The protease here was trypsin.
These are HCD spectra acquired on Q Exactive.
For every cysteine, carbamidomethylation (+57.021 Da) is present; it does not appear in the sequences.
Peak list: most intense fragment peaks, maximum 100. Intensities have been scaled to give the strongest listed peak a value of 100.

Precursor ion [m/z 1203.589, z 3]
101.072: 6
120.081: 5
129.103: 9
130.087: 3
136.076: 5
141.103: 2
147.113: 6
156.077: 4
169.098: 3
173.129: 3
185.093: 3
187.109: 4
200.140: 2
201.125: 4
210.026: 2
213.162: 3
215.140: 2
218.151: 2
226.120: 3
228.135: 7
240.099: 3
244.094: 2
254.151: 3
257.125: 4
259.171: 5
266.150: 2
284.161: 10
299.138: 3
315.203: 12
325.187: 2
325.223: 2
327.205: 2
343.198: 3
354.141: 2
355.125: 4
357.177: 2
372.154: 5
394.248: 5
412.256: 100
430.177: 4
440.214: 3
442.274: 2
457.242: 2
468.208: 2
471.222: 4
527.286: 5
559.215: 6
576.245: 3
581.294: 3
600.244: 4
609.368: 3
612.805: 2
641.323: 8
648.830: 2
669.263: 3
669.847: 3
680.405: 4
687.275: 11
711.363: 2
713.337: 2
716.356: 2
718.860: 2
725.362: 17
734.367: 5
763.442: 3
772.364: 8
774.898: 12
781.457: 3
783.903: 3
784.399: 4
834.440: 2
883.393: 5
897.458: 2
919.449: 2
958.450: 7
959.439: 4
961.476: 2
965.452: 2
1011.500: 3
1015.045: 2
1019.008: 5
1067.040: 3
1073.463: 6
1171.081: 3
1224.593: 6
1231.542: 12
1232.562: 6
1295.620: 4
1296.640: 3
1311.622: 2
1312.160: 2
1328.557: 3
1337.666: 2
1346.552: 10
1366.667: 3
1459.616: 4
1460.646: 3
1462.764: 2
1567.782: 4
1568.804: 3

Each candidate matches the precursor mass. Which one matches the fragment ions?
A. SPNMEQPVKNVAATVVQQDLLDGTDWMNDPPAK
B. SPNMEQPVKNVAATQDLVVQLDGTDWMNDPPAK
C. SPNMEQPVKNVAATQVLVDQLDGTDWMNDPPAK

Option: A; peptide: SPNMEQPVKNVAATVVQQDLLDGTDWMNDPPAK. Matching b and y ions: 27 for A, 23 for B and 23 for C.

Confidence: 0.99
Ion assignments: immonium Q at 101.07 | y1-H2O at 129.10 | y1-NH3 at 130.09 | internal PA-CO at 141.10 | y1 at 147.11 | internal PA at 169.10 | b2 at 185.09 | y2-H2O at 200.14 | y2-NH3 at 201.13 | y2 at 218.15 | internal QP at 226.12 | internal VQ at 228.14 | internal QD at 244.09 | internal QQ at 257.13 | internal PPA at 266.15 | b3 at 299.14 | y3 at 315.20 | internal QPV at 325.19 | internal PVK at 325.22 | internal VVQ at 327.21 | internal VAAT at 343.20 | internal QDL at 357.18 | internal QQD at 372.15 | y4-H2O at 394.25 | y4 at 412.26 | b4 at 430.18 | y8-NH3++ at 471.22 | y5 at 527.29 | b5 at 559.22 | internal PNMEQ at 600.24 | internal PVKNVA at 609.37 | b11++ at 612.81 | y6 at 641.32 | b6-H2O at 669.26 | b6 at 687.28 | b14-H2O++ at 725.36 | b14++ at 734.37 | y7 at 772.36 | b15-H2O++ at 774.90 | b15++ at 783.90 | b15++ isotope at 784.40 | b8 at 883.39 | b17++ at 897.46 | y8 at 958.45 | b18++ at 961.48 | b9 at 1011.50 | b19++ at 1019.01 | b20-NH3++ at 1067.04 | y9 at 1073.46 | b11 at 1224.59 | y11 at 1231.54 | b12 at 1295.62 | y12-H2O at 1328.56 | y12 at 1346.55 | b13 at 1366.67